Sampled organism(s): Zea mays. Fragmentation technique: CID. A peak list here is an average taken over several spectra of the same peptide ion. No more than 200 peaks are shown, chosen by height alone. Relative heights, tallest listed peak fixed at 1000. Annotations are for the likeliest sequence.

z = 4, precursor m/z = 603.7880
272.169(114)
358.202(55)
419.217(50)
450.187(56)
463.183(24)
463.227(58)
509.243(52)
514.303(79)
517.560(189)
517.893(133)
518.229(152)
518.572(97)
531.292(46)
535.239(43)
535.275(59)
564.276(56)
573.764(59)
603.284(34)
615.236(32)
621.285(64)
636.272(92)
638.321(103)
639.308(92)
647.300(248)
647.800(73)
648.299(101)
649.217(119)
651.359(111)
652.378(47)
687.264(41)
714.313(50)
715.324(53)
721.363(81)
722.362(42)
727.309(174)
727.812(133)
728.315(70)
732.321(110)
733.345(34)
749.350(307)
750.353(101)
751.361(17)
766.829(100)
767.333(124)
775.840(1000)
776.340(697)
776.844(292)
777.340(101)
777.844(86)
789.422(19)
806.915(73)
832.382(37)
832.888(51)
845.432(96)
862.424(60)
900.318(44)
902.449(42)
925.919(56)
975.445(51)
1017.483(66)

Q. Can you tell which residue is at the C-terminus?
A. That is lysine (K).

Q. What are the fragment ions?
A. 358.202 y3; 514.303 y4; 651.359 y5; 845.432 y7; 902.449 y8; 1017.483 y9; 509.243 y9++; 573.764 y10++; 647.300 y11++; 727.309 y12++; 775.840 y13++; 517.560 y13+++; 832.382 y14++; 975.445 y17++; 463.227 b3; 564.276 b4; 621.285 b5; 749.350 b6; 862.424 b7; 766.829 y13-H2O++; 767.333 y13-NH3++; 732.321 b6-NH3; 272.169 a2; 721.363 a6; 450.187 internal-YTGQ; 518.229 internal-IPC(cam)F; 649.217 internal-PC(cam)FED; 517.893 y13+++ isotope; 647.800 y11++ isotope; 648.299 y11++ 2nd isotope; 722.362 a6 isotope; 727.812 y12++ isotope; 728.315 y12++ 2nd isotope; 750.353 b6 isotope; 751.361 b6 2nd isotope; 776.340 y13++ isotope; 776.844 y13++ 2nd isotope; 777.340 y13++ 3rd isotope; 832.888 y14++ isotope

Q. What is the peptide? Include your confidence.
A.
* WIYTGQIPC(cam)FEDGGHHRPNK 0.99

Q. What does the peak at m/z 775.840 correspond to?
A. mz=775.840; ion=y13++; description=the last 13 residues (PCFEDGGHHRPNK), charge 2+